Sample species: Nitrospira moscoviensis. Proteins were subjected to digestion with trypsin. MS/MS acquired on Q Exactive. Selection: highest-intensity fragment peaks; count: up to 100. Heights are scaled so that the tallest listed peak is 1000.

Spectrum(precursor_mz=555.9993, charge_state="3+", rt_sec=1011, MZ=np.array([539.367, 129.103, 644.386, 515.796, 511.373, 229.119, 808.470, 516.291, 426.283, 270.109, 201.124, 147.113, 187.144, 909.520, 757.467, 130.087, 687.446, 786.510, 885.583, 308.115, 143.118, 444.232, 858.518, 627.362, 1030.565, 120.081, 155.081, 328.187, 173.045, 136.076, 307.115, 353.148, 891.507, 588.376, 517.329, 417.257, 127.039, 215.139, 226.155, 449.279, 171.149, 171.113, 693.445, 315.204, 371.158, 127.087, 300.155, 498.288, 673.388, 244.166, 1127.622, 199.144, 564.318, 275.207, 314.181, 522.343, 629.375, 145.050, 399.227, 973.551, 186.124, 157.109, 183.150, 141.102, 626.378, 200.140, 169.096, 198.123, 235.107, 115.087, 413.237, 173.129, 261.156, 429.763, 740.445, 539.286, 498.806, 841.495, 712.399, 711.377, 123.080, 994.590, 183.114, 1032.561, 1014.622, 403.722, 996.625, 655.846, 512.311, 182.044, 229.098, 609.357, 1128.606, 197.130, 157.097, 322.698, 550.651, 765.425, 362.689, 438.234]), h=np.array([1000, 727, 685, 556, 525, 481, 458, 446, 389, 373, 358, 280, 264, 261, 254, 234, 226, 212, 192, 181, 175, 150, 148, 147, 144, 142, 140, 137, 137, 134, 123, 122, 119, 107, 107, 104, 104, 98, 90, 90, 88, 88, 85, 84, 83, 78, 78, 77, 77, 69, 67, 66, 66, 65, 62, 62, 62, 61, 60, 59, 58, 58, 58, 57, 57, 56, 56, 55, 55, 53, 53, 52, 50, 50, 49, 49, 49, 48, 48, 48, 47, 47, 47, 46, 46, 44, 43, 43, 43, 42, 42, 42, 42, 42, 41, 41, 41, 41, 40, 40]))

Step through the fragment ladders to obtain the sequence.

At charge 3+, a precursor m/z of 555.9993 gives a neutral mass of 1664.976 Da.

Beginning at water plus a proton (19.018), read the y ions from the C-terminus:
y1 147.113: +128.095 = K
y2 261.156: +114.043 = N
y3 417.257: +156.101 = R
y5 644.386: +227.129 = maybe A + R, or L/I + N, or Q + V; order not shown
y6 757.467: +113.081 = L/I
y7 858.518: +101.051 = T
y8 973.551: +115.033 = D
y9 1030.565: +57.014 = G
y10 1127.622: +97.057 = P
Step from the final y ion to the whole peptide (MH+): 538.36 = an unassigned stretch

Start at 1.007 (a proton) and follow the b series from the N-terminus:
b 426.283: +425.276 = an unassigned stretch
b 539.367: +113.084 = L/I
b 693.445: +154.078 = maybe G + P; order not shown
b 808.470: +115.025 = D
b 909.520: +101.050 = T

These steps get as far as [425.276]LPGDTL[227.129]RNK, leaving the gaps open. Each L may be isoleucine.

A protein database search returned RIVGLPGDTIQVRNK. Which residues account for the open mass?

- RIVG: calculated 425.275, observed 425.276
- QV: calculated 227.127, observed 227.129
The peptide's calculated mass is 1664.969 Da.

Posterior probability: 0.99
Fragment matches:
147.113 → y1
261.156 → y2
417.257 → y3
644.386 → y5
322.698 → y5^2
757.467 → y6
858.518 → y7
429.763 → y7^2
973.551 → y8
1030.565 → y9
1127.622 → y10
564.318 → y10^2
426.283 → b4
539.367 → b5
693.445 → b7
808.470 → b8
909.520 → b9
129.103 → y1-H2O
130.087 → y1-NH3
627.362 → y5-NH3
314.181 → y5-NH3^2
740.445 → y6-NH3
841.495 → y7-NH3
127.087 → b2-NH3^2
522.343 → b5-NH3
891.507 → b9-H2O
511.373 → a5
270.109 → internal PGD
371.158 → internal PGDT